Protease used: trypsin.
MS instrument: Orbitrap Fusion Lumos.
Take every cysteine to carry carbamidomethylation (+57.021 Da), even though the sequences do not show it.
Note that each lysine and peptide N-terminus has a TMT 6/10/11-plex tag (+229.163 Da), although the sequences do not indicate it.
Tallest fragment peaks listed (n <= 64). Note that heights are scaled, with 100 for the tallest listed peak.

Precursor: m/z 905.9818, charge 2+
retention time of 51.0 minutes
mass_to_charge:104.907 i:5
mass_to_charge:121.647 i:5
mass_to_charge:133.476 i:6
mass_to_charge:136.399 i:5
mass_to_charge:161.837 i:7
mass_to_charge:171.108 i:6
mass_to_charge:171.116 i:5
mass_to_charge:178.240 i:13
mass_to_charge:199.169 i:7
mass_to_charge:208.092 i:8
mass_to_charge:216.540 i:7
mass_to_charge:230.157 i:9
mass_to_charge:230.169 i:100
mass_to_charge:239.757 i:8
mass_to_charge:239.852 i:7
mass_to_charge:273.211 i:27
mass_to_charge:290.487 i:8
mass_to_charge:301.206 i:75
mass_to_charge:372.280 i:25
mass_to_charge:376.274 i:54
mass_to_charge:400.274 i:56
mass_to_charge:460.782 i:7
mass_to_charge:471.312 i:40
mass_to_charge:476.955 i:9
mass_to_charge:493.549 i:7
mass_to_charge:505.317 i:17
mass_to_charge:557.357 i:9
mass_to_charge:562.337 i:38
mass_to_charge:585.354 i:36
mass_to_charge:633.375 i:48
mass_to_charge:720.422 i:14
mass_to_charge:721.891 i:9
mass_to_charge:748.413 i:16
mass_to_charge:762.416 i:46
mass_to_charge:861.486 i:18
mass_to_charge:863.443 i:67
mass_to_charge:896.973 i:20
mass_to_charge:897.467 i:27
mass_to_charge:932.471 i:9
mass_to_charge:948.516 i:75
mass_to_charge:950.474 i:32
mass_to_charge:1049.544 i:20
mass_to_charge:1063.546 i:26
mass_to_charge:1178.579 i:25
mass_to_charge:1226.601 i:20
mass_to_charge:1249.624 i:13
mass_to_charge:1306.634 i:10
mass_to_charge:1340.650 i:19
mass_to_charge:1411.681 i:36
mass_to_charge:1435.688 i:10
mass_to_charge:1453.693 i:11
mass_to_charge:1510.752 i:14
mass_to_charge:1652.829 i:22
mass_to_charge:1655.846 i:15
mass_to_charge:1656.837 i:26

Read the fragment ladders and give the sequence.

Converting the precursor at m/z 905.9818 (2+) to neutral mass gives 1809.949 Da.

y ions read from the C-terminal end; the starting point is water plus a proton (19.018):
y1 376.274: +357.256 = K(+229.16)
y2 505.317: +129.043 = E
y3 562.337: +57.020 = G
y4 633.375: +71.038 = A
y5 762.416: +129.041 = E
y6 861.486: +99.070 = V
y7 948.516: +87.030 = S
y8 1063.546: +115.030 = D
y9 1226.601: +163.055 = Y
y10 1340.650: +114.049 = N
y11 1411.681: +71.031 = A
y12 1510.752: +99.071 = V
From the last y ion to the whole peptide (MH+): 300.20 = A with the terminal +229.16

b series read N-terminus first; origin at a proton (1.007):
b1 301.206: +300.199 = A with the terminal +229.16
b2 400.274: +99.068 = V
b3 471.312: +71.038 = A
b4 585.354: +114.042 = N
b5 748.413: +163.059 = Y
b6 863.443: +115.030 = D
b7 950.474: +87.031 = S
b8 1049.544: +99.070 = V
b9 1178.579: +129.035 = E
b10 1249.624: +71.045 = A
b11 1306.634: +57.010 = G
b12 1435.688: +129.054 = E
How far from the last b ion to MH+ minus water? 357.26 = K(+229.16)

The match is the peptide AVANYDSVEAGEK. Its calculated mass is 1809.951 Da.

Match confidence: confident, 99%
What each peak is: y_1 +K at 376.274, y_2 +E at 505.317, y_3 +G at 562.337, y_4 +A at 633.375, y_5 +E at 762.416, y_6 +V at 861.486, y_7 +S at 948.516, y_8 +D at 1063.546, y_9 +Y at 1226.601, y_10 +N at 1340.650, y_11 +A at 1411.681, y_12 +V at 1510.752, b_1 +A at 301.206, b_2 +V at 400.274, b_3 +A at 471.312, b_4 +N at 585.354, b_5 +Y at 748.413, b_6 +D at 863.443, b_7 +S at 950.474, b_8 +V at 1049.544, b_9 +E at 1178.579, b_10 +A at 1249.624, b_11 +G at 1306.634, b_12 +E at 1435.688, b_7-H2O at 932.471, a_1 at 273.211, a_2 at 372.280, a_4 at 557.357, a_5 at 720.422, precursor-H2O²⁺ at 896.973, precursor-NH3²⁺ at 897.467, intact tag at 230.169